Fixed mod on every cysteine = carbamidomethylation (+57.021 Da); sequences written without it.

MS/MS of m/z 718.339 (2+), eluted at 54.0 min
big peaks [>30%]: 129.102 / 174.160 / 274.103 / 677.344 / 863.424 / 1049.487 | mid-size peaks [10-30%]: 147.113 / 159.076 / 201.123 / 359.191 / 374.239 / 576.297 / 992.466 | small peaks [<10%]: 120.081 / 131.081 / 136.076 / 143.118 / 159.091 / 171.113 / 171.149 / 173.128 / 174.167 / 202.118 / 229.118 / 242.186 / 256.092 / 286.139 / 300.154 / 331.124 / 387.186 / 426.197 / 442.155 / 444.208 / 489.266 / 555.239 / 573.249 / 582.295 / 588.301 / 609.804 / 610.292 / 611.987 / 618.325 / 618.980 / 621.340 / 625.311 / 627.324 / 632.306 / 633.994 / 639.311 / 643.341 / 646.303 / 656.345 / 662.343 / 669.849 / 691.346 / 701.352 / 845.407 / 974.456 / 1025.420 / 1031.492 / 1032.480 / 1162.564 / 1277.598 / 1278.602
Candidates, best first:
1. TGDIGEWTSDGGLK | 99%
Modifications: none
Formula: C61H94N16O24
Monoisotopic mass: 1434.6627 Da
Share of listed intensity explained: 74%
Backbone bonds with an ion: 10 of 13
From protein: Long-chain fatty acid-CoA ligase (FAA4, A0A1D8PU56)
Observed mass: 1434.663 Da
Explained peaks: y1-H2O (129.102) | a2 (131.081) | internal IG-CO (143.118) | y1 (147.113) | b2 (159.076) | Imm-W (159.091) | internal IG (171.113) | internal DI-CO (201.123) | internal DI (229.118) | y2-H2O (242.186) | b3-H2O (256.092) | b3 (274.103) | internal GDI (286.139) | internal IGE (300.154) | a4 (359.191) | y4 (374.239) | b4 (387.186) | b5-H2O (426.197) | b5 (444.208) | y5 (489.266) | b6-H2O (555.239) | b6 (573.249) | y6 (576.297) | y7 (677.344) | y8-H2O (845.407) | y8 (863.424) | y9-H2O (974.456) | y9 (992.466) | y10 (1049.487) | y11 (1162.564) | y12 (1277.598) | y12 isotope (1278.602)

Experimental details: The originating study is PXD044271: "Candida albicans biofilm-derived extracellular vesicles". Biological source: Candida albicans. Recorded for this sample: strain: SC5314; material: biofilm-derived extracellular vesicles; medium: RPMI 1640 with HEPES; time: 48 h biofilm growth. Digestion protease: trypsin. The data come from Q Exactive HF.